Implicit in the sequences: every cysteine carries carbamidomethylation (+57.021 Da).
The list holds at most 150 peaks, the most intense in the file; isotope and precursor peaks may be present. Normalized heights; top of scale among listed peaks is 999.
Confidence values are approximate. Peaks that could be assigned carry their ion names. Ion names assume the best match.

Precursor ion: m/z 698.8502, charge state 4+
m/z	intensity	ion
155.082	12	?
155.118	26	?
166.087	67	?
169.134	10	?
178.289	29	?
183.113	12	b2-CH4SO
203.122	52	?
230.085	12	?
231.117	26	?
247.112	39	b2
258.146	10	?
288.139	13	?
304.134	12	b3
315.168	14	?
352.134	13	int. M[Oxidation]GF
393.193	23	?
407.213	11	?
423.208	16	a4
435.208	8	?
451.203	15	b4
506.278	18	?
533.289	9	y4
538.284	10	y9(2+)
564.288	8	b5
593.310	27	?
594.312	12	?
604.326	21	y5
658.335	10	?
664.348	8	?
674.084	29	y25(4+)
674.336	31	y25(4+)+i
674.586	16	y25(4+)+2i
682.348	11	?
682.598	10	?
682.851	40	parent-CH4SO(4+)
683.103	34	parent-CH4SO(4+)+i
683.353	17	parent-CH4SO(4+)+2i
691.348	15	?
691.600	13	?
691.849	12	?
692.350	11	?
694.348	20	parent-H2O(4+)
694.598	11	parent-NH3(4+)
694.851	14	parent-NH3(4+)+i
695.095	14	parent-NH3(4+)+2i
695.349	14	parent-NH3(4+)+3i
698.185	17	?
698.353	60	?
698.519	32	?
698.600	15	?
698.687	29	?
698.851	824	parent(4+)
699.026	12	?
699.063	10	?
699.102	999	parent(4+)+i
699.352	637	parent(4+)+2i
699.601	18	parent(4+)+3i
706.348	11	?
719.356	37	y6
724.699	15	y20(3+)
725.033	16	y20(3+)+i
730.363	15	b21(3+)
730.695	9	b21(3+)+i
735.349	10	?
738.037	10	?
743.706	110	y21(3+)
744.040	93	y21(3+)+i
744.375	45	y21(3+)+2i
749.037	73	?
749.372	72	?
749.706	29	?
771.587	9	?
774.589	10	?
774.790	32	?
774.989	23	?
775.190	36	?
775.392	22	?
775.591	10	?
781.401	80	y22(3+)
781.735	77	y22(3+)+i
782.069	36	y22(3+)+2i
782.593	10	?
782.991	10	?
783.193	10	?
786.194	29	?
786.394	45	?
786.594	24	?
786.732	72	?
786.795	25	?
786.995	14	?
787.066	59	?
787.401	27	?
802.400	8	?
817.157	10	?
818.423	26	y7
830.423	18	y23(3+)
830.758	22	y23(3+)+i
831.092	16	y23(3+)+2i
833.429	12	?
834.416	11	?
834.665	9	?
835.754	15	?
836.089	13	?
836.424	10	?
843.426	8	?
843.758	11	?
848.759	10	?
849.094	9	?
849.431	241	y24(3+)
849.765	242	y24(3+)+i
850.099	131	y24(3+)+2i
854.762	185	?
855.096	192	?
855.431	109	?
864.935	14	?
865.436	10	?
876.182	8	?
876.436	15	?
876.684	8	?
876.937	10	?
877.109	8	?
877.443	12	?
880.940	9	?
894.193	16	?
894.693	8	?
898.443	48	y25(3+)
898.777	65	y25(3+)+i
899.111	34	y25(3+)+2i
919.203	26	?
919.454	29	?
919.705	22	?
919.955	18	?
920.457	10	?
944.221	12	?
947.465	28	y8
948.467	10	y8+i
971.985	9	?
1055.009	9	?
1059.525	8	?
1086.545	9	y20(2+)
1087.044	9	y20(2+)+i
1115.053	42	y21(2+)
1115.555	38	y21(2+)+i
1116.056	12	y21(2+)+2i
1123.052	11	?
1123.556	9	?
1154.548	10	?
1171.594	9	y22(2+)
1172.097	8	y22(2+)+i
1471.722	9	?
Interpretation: VM[Oxidation]GFIGGTSDRPAPISDKEVDAIMNR (very high)
Modified residues: oxidation on M2 | Chemical formula: C118H194N34O40S2 | Monoisotopic mass: 2791.3633 Da | Precursor error: +3.0 ppm | Share of listed intensity explained: 67% | Neutral mass: 2791.372 Da

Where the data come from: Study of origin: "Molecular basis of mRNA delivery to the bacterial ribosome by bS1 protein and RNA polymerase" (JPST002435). Derived from Escherichia coli. Cleavage enzyme: trypsin. Spectra from Orbitrap Fusion Lumos, fragmentation method HCD.